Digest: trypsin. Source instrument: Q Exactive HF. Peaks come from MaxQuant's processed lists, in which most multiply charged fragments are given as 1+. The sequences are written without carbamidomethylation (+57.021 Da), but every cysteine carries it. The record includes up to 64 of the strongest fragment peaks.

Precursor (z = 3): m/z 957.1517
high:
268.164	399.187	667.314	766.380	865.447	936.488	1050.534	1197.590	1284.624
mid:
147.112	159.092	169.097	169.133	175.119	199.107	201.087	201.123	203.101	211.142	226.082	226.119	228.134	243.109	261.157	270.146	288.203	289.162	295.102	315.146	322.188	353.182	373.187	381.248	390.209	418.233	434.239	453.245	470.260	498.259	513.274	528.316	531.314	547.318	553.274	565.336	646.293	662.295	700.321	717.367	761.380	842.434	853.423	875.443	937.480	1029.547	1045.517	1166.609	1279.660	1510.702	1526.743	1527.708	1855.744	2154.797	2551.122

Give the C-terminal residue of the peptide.
That is arginine (R).

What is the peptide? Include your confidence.
TTPAVLFWQWINQSFNAVVNYTNR [firm]

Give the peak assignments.
| m/z | ion |
|---|---|
| 159.092 | imm W |
| 169.097 | int(PA) |
| 175.119 | y1 |
| 199.107 | int(TP) |
| 203.101 | b2 |
| 228.134 | int(IN) |
| 243.109 | int(NQ) |
| 261.157 | int(LF) |
| 268.164 | int(PAV) |
| 270.146 | int(TPA) |
| 289.162 | y2 |
| 315.146 | int(WQ) |
| 353.182 | b4-H2O |
| 373.187 | y3-NH3 |
| 381.248 | int(PAVL) |
| 390.209 | y3 |
| 470.260 | b5 |
| 528.316 | int(PAVLF) |
| 553.274 | y4 |
| 565.336 | b6-H2O |
| 667.314 | y5 |
| 766.380 | y6 |
| 865.447 | y7 |
| 936.488 | y8 |
| 1050.534 | y9 |
| 1197.590 | y10 |
| 1284.624 | y11 |
| 1526.743 | y13 |

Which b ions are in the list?
b2 and b5.

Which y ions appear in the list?
y1, y2, y3, y4, y5, y6, y7, y8, y9, y10, y11 and y13.